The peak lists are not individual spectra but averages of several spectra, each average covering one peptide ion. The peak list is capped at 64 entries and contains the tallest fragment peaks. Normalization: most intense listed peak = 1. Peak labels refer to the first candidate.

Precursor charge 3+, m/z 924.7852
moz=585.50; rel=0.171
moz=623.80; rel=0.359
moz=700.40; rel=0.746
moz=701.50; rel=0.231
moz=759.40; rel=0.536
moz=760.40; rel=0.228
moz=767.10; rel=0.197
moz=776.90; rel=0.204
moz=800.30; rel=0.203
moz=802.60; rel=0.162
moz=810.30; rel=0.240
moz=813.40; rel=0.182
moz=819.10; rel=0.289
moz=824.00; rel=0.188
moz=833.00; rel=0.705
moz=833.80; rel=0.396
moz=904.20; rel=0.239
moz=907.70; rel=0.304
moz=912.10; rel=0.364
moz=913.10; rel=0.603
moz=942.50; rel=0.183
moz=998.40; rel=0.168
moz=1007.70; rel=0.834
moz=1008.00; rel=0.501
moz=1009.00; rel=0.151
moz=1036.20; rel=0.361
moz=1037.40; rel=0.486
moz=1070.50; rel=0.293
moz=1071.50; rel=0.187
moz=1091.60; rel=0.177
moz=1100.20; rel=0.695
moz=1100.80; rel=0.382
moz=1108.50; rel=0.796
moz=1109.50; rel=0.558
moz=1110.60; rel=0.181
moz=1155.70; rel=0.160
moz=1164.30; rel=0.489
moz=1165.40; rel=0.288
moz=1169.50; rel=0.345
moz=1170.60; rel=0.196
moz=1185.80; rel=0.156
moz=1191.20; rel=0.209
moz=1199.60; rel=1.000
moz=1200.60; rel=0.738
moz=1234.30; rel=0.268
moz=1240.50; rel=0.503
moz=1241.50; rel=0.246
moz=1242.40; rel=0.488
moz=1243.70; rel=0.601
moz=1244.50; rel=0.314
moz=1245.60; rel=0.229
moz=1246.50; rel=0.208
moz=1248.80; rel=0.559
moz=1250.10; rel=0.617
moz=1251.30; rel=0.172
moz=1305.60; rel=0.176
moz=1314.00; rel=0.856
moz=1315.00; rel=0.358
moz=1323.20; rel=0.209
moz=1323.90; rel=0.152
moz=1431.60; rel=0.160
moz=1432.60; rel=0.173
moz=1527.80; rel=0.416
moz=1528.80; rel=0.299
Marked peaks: 759.40 y7, 1108.50 y9 +WY, 1431.60 y12 +GEH, 767.10 y13^2+ +T, 802.60 y14^2+ +A, 1037.40 y18^2+, 813.40 b7, 942.50 b8 +E, 1070.50 b9 +Q, 1169.50 b10 +V, 1240.50 b11 +A, 1527.80 b14 +TGE, 833.00 b15^2+ +H, 1007.70 b17^2+ +WY, 1036.20 b18^2+ +G, 1100.20 b19^2+ +Q, 1164.30 b20^2+ +Q, 1199.60 b21^2+ +A, 800.30 b21^3+, 1314.00 b23^2+ +VE, 1185.80 y21-18^2+, 1234.30 y22-18^2+, 824.00 b15-18^2+, 585.50 b10^2+ or b5, 760.40 y7 isotope, 1071.50 b9 isotope, 1109.50 y9 isotope, 1170.60 b10 isotope, 1241.50 b11 isotope, 1432.60 y12 isotope, 1528.80 b14 isotope
Match: MRPSLDIEQVATGEHWYGQQAVEK
Probability correct: 99%
Modifications: none
Bond coverage: 15 of 23
Source protein: Probable protease SohB (sohB, P0AG14)
Position in protein: 265-288
Species: Escherichia coli

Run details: Biological source: Escherichia coli. The technique used to fragment the peptides was CID. Fragment tolerance: 0.5 m/z.